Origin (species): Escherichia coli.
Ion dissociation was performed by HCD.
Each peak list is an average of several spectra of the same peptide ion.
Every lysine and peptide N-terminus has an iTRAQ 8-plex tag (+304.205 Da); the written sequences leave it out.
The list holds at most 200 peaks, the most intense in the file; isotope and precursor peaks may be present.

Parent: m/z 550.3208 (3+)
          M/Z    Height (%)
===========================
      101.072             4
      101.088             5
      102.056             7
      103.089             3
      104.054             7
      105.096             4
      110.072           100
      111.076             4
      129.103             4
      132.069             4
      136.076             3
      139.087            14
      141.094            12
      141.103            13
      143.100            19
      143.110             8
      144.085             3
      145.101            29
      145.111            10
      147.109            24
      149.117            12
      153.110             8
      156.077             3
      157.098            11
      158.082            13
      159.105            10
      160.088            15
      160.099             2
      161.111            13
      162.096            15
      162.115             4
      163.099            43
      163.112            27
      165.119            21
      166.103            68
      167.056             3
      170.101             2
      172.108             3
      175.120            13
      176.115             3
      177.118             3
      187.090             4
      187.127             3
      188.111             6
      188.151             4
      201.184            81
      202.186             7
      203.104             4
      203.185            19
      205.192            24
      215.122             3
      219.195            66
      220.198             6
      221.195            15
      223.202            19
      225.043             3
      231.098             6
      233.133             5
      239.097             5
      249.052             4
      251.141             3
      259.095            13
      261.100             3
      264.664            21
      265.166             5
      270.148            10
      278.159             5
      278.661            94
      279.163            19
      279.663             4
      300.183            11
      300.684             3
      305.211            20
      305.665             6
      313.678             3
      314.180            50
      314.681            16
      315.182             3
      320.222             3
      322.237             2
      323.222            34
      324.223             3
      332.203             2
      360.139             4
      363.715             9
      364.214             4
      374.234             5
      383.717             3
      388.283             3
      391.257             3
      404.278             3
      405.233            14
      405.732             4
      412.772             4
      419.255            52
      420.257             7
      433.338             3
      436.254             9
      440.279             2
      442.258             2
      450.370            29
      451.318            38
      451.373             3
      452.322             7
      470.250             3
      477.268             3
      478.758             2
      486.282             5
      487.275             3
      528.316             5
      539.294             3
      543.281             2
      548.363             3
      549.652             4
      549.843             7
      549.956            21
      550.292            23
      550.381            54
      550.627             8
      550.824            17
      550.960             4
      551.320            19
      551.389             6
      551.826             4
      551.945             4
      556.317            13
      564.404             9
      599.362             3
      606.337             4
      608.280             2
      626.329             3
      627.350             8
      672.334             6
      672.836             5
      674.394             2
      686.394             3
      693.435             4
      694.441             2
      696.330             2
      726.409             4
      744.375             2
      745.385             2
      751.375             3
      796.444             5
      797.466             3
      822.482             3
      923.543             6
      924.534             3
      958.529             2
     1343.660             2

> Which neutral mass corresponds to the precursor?
1647.941 Da [(m/z − 1.00728) × 3].

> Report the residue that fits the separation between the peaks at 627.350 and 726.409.
For a gap of 99.059, the match is valine (V), with residue mass 99.068.

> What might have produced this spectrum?
NHAVTEEIK
Assignment confidence: 99%
Other candidates: nothing close

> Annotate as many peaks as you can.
{"102.06": "Imm-E", "110.07": "Imm-H", "111.08": "Imm-H 13C", "270.15": "b2-NH3²⁺", "278.66": "b2²⁺", "279.16": "b2²⁺ 13C", "279.66": "b2²⁺ 13C2", "305.21": "whole tag", "305.67": "b3-NH3²⁺", "314.18": "b3²⁺", "314.68": "b3²⁺ 13C", "315.18": "b3²⁺ 13C2", "360.14": "int TEE", "363.72": "b4²⁺", "364.21": "b4²⁺ 13C", "391.26": "a1", "405.23": "b5-H2O²⁺", "405.73": "b5-H2O²⁺ 13C", "419.26": "b1", "420.26": "b1 13C", "451.32": "y1", "452.32": "y1 13C", "470.25": "b6-NH3²⁺", "478.76": "b6²⁺", "528.32": "a2", "539.29": "b2-NH3", "543.28": "b7²⁺", "556.32": "b2", "564.40": "y2", "599.36": "a3", "627.35": "b3", "693.44": "y3", "694.44": "y3 13C", "726.41": "b4", "822.48": "y4", "923.54": "y5", "924.53": "y5 13C"}

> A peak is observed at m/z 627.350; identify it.
The identity of the m/z 627.350 peak is b3: the first 3 residues (NHA), charge 1+.

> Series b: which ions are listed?
b1, b2, b3, b4, b6 and b7.